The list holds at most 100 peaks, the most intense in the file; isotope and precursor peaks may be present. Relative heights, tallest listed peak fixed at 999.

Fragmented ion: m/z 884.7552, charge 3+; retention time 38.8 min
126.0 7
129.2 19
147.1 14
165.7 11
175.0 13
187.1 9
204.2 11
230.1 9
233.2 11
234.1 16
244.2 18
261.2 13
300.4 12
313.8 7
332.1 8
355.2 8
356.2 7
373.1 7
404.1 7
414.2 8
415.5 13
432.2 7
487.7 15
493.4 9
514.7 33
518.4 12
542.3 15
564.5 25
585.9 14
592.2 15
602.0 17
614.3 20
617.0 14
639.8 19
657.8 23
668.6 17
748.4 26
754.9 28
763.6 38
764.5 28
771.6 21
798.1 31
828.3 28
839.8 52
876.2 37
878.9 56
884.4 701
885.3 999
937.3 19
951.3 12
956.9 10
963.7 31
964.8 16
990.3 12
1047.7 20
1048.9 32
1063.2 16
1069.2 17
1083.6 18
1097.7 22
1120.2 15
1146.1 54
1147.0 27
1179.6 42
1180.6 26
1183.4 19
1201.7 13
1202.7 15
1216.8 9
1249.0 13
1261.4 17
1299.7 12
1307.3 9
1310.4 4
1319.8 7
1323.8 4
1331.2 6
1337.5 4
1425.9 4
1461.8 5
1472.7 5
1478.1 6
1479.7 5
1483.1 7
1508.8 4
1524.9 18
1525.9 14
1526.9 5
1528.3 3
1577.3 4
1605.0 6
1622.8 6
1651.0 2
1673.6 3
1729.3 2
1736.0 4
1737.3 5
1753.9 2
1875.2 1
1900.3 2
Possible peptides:
- IHYNSHFEVPEESPFPSHAQATK - 99%
Modifications: none; Formula: C120H170N32O37; Monoisotopic mass: 2651.2405 Da; Precursor mass error: +1.2 ppm; Intensity explained: 11%; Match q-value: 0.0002; Taxon: Mus musculus; Residues whose order the peaks leave open: I1-H2, S5-H6, P10-E11, P14-H18, A19-T22
Peak assignments: 878.9: precursor-18(3+) | 763.6: y14(2+) | 514.7: b8(2+) | 564.5: b9(2+) | 129.2: y1-18 | 1083.6: y10 | 1063.2: y19(2+) | 1120.2: y20(2+) | 147.1: y1 | 585.9: y11(2+) | 1201.7: y21(2+) | 1299.7: y12 | 951.3: y17(2+) | 518.4: y5 | 233.2: b2-18 | 230.1: y2-18 | 414.2: b3 | 126.0: b2(2+) | 1736.0: y16-18 | 1508.8: y14-17 | 1753.9: y16

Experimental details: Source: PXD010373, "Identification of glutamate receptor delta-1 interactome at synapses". Organism of origin: Mus musculus. Conditions of this sample: strain: Swiss; material: brain synaptic membrane fraction; time: postnatal day 15; extract: immunoprecipitation, on-bead tryptic digest. Digestion of the proteins employed trypsin. Instrument used: Orbitrap Fusion Lumos. Fragmentation used: HCD. Fragment masses are of low resolution, good to about 0.5 m/z.